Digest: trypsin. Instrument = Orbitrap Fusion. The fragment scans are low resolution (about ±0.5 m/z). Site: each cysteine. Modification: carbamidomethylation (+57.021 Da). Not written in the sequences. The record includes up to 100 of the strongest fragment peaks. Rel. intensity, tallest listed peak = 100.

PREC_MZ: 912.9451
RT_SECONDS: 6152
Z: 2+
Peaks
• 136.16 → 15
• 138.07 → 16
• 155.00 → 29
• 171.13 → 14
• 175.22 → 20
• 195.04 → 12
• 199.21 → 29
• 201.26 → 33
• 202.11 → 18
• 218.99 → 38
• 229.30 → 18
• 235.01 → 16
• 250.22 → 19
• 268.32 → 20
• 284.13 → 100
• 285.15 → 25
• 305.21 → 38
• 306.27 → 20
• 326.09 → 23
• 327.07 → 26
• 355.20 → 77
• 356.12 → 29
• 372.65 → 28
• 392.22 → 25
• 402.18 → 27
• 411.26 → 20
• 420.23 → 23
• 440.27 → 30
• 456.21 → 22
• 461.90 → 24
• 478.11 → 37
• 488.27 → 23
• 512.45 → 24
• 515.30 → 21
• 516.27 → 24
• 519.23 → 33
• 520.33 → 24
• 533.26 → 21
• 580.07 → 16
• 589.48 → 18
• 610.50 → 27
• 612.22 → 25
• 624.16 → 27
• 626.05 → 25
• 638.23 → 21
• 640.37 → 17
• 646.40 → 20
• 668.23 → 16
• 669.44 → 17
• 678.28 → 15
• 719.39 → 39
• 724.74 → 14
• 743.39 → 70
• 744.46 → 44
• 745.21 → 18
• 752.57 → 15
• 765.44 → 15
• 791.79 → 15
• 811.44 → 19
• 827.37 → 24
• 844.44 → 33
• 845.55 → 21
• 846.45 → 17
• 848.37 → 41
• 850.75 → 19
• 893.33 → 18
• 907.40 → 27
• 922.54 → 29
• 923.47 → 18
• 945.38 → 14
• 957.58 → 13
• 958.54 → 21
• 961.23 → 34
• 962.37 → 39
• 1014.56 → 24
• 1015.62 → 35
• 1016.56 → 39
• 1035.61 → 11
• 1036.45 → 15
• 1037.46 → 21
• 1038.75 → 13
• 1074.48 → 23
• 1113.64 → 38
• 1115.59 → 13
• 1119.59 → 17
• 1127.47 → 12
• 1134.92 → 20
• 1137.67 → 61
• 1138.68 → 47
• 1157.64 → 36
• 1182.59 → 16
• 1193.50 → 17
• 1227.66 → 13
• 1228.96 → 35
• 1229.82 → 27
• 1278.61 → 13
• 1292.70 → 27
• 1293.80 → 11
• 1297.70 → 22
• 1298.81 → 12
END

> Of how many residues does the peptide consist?
A total of 17 residues.

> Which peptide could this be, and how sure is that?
{"AM(+15.99)SNIAM(+15.99)LLEEAGSSLR": 0.99}

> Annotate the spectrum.
175.22 (y1), 218.99 (b2), 402.18 (b4-H2O), 420.23 (b4), 519.23 (y5), 533.26 (b5), 719.39 (y7), 848.37 (y8), 1074.48 (y10), 1292.70 (y12), 1293.80 (y12 isotope)